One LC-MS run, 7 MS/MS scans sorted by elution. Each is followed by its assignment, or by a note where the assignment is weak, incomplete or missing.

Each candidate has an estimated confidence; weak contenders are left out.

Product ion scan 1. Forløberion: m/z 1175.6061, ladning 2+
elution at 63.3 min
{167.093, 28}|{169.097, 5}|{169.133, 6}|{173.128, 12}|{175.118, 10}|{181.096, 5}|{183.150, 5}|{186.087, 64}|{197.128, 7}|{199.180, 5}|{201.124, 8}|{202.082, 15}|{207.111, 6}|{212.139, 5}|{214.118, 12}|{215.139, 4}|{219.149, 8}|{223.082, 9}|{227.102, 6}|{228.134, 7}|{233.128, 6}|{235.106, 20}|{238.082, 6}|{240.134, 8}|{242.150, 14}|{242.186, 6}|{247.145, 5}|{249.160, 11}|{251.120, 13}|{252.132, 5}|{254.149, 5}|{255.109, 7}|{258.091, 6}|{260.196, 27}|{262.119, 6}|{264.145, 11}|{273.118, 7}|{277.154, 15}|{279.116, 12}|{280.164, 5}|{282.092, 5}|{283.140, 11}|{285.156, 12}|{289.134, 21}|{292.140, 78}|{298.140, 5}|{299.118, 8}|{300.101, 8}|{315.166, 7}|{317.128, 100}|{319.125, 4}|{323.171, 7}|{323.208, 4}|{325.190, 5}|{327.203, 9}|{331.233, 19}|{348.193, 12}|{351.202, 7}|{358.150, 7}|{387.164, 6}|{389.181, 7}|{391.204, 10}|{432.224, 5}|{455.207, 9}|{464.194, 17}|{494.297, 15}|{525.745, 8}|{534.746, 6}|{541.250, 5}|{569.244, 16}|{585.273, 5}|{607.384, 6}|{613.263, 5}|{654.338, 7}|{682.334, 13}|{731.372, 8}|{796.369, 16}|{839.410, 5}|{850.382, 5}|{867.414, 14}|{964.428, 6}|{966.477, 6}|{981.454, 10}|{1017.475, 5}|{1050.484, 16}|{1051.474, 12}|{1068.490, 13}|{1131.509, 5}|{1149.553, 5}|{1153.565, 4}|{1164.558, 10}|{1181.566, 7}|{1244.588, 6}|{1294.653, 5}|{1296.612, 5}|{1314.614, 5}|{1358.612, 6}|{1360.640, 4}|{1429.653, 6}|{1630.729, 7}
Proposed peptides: {"NAMFVPH(cam)YNLNANSIIYALK": 0.35, "NAMFVPH(cam)YNLNANSILYALK": 0.35, "another sequence or form": 0.30}
These differ only by I and L, which have the same mass.
Ions assigned (top candidate): 260.196 [y2 +LK], 331.233 [y3 +A], 494.297 [y4 +Y], 607.384 [y5 +I], 186.087 [b2 +NA], 317.128 [b3 +M], 464.194 [b4 +F], 1017.475 [b8], 1131.509 [b9 +N], 1244.588 [b10 +L], 1358.612 [b11 +N], 1429.653 [b12 +A], 1630.729 [b14 +NS], 242.186 [y2-H2O], 299.118 [b3-H2O], 300.101 [b3-NH3], 289.134 [a3], 255.109 [internal-ANS-H2O], 273.118 [internal-ANS], 315.166 [internal-NSI], 348.193 [internal-IYA], 387.164 [internal-NANS], 569.244 [internal-PH(cam)YN], 585.273 [internal-H(cam)YNL], 682.334 [internal-PH(cam)YNL], 796.369 [internal-PH(cam)YNLN]

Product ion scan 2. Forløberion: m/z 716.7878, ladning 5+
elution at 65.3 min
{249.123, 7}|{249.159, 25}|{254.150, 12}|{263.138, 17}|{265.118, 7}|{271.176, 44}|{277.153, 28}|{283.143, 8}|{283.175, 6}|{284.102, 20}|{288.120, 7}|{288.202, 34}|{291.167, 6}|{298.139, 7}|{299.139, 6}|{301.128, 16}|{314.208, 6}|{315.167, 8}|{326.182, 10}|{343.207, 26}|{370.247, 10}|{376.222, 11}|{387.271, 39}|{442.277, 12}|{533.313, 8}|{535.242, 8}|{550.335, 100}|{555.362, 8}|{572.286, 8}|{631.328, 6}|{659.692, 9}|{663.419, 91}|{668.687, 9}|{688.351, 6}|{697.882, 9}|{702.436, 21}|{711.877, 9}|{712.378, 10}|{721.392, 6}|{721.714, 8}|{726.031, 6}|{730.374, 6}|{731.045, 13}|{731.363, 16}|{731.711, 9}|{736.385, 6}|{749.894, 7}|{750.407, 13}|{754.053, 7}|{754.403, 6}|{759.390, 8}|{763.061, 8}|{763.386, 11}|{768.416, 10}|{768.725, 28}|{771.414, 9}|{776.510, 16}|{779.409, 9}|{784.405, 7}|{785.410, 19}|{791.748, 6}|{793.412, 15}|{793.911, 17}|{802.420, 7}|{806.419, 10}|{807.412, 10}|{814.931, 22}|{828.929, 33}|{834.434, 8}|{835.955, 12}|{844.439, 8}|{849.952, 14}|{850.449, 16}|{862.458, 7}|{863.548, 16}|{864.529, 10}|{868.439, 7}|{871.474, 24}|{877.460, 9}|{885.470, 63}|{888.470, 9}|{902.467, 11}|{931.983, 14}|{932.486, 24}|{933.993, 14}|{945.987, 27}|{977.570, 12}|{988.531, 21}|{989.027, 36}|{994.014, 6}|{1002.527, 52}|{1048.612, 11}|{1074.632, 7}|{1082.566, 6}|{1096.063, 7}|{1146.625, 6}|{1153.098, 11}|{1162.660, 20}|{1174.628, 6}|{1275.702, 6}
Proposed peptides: {"LSAEYVRLYRNGIYAPHWNINANSLLYVIR at M+1": 0.98}
Mods: none
Ions assigned: 288.202 [y2 +IR], 387.271 [y3 +V], 550.335 [y4 +Y], 663.419 [y5 +L], 776.510 [y6 +L], 977.570 [y8 +NS], 1048.612 [y9 +A], 1162.660 [y10 +N], 711.877 [b12++], 768.416 [b13++ +I], 849.952 [b14++ +Y], 885.470 [b15++ +A], 933.993 [b16++ +P], 1002.527 [b17++ +H], 668.687 [b17+++], 768.725 [b19+++ +WN], 806.419 [b20+++ +I], 844.439 [b21+++ +N], 271.176 [y2-NH3], 370.247 [y3-NH3], 533.313 [y4-NH3], 932.486 [y16-NH3++], 254.150 [b3-H2O], 802.420 [b7-NH3], 994.014 [b17-NH3++], 249.159 [internal-LY-CO], 263.138 [internal-YV], 277.153 [internal-LY], 288.120 [internal-SAE], 301.128 [internal-WN], 314.208 [internal-SLL], 315.167 [internal-NSL], 376.222 [internal-LYV], 535.242 [internal-PHWN], 712.378 [b12++ isotope], 850.449 [b14++ isotope]

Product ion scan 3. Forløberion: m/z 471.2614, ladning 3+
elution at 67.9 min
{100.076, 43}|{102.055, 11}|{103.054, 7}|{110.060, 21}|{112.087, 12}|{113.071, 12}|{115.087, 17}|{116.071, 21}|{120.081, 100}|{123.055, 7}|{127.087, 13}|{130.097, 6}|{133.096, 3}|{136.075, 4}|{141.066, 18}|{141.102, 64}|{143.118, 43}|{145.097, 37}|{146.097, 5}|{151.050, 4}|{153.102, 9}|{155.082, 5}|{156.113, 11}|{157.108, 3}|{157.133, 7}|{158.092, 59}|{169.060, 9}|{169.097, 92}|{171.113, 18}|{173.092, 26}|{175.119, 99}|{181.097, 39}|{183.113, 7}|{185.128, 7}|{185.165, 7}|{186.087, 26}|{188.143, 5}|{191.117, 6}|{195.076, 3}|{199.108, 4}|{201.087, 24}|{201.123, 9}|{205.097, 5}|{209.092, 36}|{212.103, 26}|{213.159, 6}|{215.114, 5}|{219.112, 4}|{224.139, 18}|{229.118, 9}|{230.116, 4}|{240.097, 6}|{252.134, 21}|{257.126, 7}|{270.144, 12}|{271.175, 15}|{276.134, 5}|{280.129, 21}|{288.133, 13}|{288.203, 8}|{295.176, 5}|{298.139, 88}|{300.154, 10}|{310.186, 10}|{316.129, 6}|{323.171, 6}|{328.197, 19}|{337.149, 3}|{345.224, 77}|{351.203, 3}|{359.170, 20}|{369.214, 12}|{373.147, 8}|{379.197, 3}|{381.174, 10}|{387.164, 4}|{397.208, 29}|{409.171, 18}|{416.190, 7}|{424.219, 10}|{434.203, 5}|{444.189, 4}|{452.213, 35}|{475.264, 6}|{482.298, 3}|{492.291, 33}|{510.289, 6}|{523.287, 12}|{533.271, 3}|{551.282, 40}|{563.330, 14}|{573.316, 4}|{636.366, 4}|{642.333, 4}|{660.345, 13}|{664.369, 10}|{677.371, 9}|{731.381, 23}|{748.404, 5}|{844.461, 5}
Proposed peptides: {"ATPAE(-h2o)VLANAFGLR": 0.80, "another sequence or form": 0.20}
Ions assigned: 175.119 [y1 +R], 288.203 [y2 +L], 345.224 [y3 +G], 492.291 [y4 +F], 563.330 [y5 +A], 677.371 [y6 +N], 748.404 [y7 +A], 173.092 [b2 +AT], 270.144 [b3 +P], 452.213 [b5 +AE(-h2o)], 551.282 [b6 +V], 664.369 [b7 +L], 157.108 [y1-H2O], 158.092 [y1-NH3], 271.175 [y2-NH3], 328.197 [y3-NH3], 475.264 [y4-NH3], 660.345 [y6-NH3], 731.381 [y7-NH3], 844.461 [y8-NH3], 155.082 [b2-H2O], 252.134 [b3-H2O], 323.171 [b4-H2O], 434.203 [b5-H2O], 533.271 [b6-H2O], 145.097 [a2], 424.219 [a5], 523.287 [a6], 636.366 [a7], 257.126 [internal-ANA], 276.134 [internal-AFG], 280.129 [internal-PAE(-h2o)], 379.197 [internal-PAE(-h2o)V], 381.174 [internal-TPAE(-h2o)], 112.087 [imm R-NH3], 120.081 [imm F]

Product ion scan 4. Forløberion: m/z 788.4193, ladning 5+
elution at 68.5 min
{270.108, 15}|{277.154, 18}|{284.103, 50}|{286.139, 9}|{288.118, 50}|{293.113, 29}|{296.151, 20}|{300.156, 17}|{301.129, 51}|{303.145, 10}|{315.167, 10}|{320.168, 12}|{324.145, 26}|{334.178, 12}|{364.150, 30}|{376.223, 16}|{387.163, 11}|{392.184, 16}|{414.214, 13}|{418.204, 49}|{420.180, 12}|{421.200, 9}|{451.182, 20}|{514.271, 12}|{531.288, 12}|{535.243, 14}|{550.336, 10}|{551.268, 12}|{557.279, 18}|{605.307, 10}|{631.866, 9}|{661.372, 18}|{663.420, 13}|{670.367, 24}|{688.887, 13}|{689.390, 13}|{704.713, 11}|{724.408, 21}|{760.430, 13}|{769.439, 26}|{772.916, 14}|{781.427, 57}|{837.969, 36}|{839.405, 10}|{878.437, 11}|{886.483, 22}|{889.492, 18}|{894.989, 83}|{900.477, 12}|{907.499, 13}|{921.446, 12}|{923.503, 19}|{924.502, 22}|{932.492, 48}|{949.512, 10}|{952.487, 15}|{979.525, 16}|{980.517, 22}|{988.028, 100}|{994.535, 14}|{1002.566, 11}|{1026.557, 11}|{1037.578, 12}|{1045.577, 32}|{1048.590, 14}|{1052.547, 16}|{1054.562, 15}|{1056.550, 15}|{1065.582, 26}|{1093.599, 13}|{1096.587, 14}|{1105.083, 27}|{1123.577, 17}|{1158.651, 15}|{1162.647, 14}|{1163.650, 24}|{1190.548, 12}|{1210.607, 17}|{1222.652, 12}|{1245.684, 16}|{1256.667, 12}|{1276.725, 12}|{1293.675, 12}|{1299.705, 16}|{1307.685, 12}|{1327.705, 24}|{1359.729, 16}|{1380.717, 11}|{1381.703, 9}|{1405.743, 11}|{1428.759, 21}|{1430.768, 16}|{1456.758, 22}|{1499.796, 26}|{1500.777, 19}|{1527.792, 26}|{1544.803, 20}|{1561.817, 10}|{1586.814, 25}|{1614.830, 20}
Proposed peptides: {"LSAEYVLLYRN(deam)GIYAPHWNINANSLLYVIRGEGR at M+2": 0.90}
Mods: deamidation on N11
Ions assigned: 418.204 [y4], 949.512 [y8], 631.866 [y11++ +SLL], 688.887 [y12++ +N], 724.408 [y13++ +A], 781.427 [y14++ +N], 837.969 [y15++ +I], 894.989 [y16++ +N], 988.028 [y17++ +W], 1056.550 [y18++ +H], 704.713 [y18+++], 1105.083 [y19++ +P], 889.492 [b8], 1380.717 [b12], 557.279 [y5-NH3], 670.367 [y6-NH3], 769.439 [y7-NH3], 932.492 [y8-NH3], 1045.577 [y9-NH3], 1158.651 [y10-NH3], 1245.684 [y11-NH3], 1359.729 [y12-NH3], 1430.768 [y13-NH3], 1544.803 [y14-NH3], 772.916 [y14-NH3++], 886.483 [y16-NH3++], 979.525 [y17-NH3++], 1096.587 [y19-NH3++], 270.108 [internal-SAE-H2O], 286.139 [internal-N(deam)GI], 288.118 [internal-SAE], 315.167 [internal-NSL], 334.178 [internal-GIY], 364.150 [internal-AEY], 376.223 [internal-YVL], 387.163 [internal-NANS], 392.184 [internal-EYV], 414.214 [internal-WNI], 421.200 [internal-PHW], 451.182 [internal-SAEY], 535.243 [internal-PHWN], 551.268 [internal-HWNI], 689.390 [y12++ isotope]

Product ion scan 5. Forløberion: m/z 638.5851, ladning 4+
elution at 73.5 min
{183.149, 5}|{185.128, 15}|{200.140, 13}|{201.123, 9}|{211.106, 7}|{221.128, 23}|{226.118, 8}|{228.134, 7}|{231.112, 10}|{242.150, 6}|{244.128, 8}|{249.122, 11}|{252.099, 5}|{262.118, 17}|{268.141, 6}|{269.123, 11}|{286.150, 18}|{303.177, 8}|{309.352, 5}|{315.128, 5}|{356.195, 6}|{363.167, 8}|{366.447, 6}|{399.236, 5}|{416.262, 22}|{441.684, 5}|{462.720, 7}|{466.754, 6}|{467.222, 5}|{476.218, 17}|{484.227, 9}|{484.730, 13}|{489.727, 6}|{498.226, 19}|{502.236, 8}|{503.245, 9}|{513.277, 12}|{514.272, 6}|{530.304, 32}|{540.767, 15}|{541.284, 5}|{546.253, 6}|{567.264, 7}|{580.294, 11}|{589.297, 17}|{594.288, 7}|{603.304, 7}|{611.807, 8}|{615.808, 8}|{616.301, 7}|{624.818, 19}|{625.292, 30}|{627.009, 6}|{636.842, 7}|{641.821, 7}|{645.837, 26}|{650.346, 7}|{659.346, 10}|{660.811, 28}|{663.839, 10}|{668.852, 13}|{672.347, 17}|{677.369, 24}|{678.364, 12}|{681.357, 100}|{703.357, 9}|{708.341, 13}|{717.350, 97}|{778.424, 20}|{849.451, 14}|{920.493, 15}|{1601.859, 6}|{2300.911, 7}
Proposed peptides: {"IASSETASVSAPSASSLRNQTNRSK at M+2": 0.50, "another sequence or form": 0.50}
Ions assigned: 303.177 [y5++], 645.837 [y11++], 681.357 [y12++ +A], 185.128 [b2 +IA], 636.842 [y11-H2O++]

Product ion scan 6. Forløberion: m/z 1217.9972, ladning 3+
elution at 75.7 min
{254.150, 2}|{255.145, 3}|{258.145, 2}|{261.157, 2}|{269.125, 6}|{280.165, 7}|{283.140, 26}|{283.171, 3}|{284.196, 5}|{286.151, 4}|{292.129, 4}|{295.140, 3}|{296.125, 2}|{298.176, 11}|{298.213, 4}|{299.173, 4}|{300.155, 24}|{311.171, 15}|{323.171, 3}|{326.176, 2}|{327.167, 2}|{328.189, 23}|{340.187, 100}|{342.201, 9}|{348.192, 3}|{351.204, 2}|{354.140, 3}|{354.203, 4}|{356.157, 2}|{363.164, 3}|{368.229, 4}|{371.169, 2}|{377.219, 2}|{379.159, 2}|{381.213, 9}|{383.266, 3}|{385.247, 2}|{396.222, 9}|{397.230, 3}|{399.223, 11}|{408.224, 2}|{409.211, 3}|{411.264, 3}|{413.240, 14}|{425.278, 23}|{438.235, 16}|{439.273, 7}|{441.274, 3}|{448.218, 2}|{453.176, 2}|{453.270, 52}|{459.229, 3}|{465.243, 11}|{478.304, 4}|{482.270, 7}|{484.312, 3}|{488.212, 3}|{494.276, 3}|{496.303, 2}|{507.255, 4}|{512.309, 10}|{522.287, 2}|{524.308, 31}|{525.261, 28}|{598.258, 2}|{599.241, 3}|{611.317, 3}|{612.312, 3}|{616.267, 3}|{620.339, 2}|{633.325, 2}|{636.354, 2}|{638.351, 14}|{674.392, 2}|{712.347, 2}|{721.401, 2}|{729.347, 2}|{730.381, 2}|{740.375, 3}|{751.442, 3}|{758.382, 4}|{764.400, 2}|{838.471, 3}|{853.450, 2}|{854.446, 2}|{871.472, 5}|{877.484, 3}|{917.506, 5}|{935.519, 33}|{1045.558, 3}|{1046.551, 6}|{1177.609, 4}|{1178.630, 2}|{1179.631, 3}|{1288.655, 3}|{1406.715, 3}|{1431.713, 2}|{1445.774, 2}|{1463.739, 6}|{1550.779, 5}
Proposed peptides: {"VLDLVIPVNRPGEPQSFLLSGNQNQPSILSGFSK at M+1": 0.80, "another sequence or form": 0.20}
Ions assigned: 381.213 [y3 +FSK], 438.235 [y4 +G], 525.261 [y5 +S], 638.351 [y6 +L], 751.442 [y7 +I], 838.471 [y8 +S], 935.519 [y9 +P], 1177.609 [y11 +NQ], 328.189 [b3 +VLD], 441.274 [b4 +L], 507.255 [y5-H2O], 620.339 [y6-H2O], 311.171 [y6-NH3++], 917.506 [y9-H2O], 1045.558 [y10-H2O], 1046.551 [y10-NH3], 1288.655 [y12-NH3], 258.145 [internal-LSG], 280.165 [internal-PSI-H2O], 292.129 [internal-SGF], 298.176 [internal-PSI], 342.201 [internal-LDL], 348.192 [internal-SFL], 363.164 [internal-QSF], 371.169 [internal-QNQ], 379.159 [internal-SGFS], 411.264 [internal-PSIL]

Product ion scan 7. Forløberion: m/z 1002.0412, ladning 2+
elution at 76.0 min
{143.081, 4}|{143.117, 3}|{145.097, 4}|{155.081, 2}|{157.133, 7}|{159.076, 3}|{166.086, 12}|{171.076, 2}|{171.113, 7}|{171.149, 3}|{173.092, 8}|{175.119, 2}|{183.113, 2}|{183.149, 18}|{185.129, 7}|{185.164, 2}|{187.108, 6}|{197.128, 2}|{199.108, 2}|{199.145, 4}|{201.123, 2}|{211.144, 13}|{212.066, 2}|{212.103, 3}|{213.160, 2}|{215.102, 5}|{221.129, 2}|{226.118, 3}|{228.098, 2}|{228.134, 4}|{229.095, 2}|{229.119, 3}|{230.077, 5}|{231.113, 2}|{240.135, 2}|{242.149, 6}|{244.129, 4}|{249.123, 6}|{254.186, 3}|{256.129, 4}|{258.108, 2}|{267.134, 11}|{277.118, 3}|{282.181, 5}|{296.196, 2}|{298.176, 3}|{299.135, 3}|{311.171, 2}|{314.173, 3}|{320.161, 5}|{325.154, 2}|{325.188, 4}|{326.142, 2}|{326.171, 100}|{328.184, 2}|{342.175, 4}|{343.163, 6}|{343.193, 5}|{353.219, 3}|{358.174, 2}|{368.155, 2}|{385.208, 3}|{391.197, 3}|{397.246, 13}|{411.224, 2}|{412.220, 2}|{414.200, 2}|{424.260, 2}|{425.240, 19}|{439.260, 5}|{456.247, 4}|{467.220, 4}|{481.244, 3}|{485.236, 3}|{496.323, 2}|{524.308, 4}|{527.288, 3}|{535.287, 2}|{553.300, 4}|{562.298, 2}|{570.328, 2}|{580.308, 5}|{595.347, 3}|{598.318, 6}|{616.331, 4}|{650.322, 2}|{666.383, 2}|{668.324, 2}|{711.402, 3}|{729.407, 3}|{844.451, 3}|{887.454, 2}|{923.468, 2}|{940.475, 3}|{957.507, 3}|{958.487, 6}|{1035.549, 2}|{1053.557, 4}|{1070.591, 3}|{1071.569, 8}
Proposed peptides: {"LAGTSSVINDLPLDVVAATF": 0.90}
Mods: none
Precursor mass error: +2.8 ppm
Cleavage: one end was not made by the enzyme
Ions assigned: 166.086 [y1 +F], 267.134 [y2 +T], 185.129 [b2 +LA], 242.149 [b3 +G], 616.331 [b7], 729.407 [b8 +I], 958.487 [b10 +ND], 1071.569 [b11 +L], 249.123 [y2-H2O], 320.161 [y3-H2O], 391.197 [y4-H2O], 325.188 [b4-H2O], 412.220 [b5-H2O], 598.318 [b7-H2O], 711.402 [b8-H2O], 940.475 [b10-H2O], 1053.557 [b11-H2O], 157.133 [a2], 226.118 [internal-AAT-H2O], 244.129 [internal-AAT], 314.173 [internal-DVV], 326.171 [internal-DLP], 328.184 [internal-LDV], 343.163 [internal-IND], 385.208 [internal-DVVA], 425.240 [internal-PLDV], 456.247 [internal-INDL], 524.308 [internal-PLDVV], 595.347 [internal-PLDVVA]

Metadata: The digestion used trypsin. Precursors were fragmented using HCD.